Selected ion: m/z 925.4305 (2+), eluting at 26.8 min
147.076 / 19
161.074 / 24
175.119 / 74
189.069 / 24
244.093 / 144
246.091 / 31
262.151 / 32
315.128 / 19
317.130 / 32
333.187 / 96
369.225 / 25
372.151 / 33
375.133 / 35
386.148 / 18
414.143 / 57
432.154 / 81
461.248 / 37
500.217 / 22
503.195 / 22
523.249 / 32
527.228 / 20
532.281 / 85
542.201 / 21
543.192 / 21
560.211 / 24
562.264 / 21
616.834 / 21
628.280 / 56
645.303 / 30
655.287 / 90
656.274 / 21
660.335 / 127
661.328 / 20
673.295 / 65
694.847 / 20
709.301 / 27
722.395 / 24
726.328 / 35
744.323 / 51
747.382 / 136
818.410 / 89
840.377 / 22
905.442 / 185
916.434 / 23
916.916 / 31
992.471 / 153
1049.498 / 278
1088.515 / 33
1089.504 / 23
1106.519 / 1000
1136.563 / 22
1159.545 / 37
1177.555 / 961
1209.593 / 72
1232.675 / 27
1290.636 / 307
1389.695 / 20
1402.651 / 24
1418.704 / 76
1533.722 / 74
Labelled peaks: 175.119 (y1); 262.151 (y2); 333.187 (y3); 461.248 (y4); 532.281 (y5); 660.335 (y7); 747.382 (y8); 818.410 (y9); 905.442 (y10); 992.471 (y11); 1049.498 (y12); 1106.519 (y13); 1177.555 (y14); 1290.636 (y15); 1418.704 (y16); 1533.722 (y17); 189.069 (b2); 246.091 (b3); 317.130 (b4); 432.154 (b5); 560.211 (b6); 673.295 (b7); 1088.515 (y13-H2O); 1159.545 (y14-H2O); 414.143 (b5-H2O); 542.201 (b6-H2O); 543.192 (b6-NH3); 655.287 (b7-H2O); 656.274 (b7-NH3); 726.328 (b8-H2O); 161.074 (a2); 645.303 (a7); 916.916 (precursor-NH3^2+); 244.093 (internal DQ); 315.128 (internal ADQ); 372.151 (internal GADQ); 375.133 (internal MGAD)
Match: GMGADQLAGGSSASGAAQASR (secure)
PTMs: none
Formula: C71H120N26O30S
Calculated monoisotopic mass: 1848.8384 Da
Protein match: N-acetylmuramoyl-L-alanine amidase (Autolysin) (FRAAL6657, Q0RBA6)
Protein positions: 125-145
Organism: Frankia alni
Precursor neutral mass: 1848.846 Da

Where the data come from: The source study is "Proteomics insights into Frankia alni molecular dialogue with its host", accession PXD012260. Taxonomy: Frankia alni ACN14a. Recorded for this sample: strain: ACN14a. Protease: trypsin. Measurements were performed with Q Exactive as the instrument.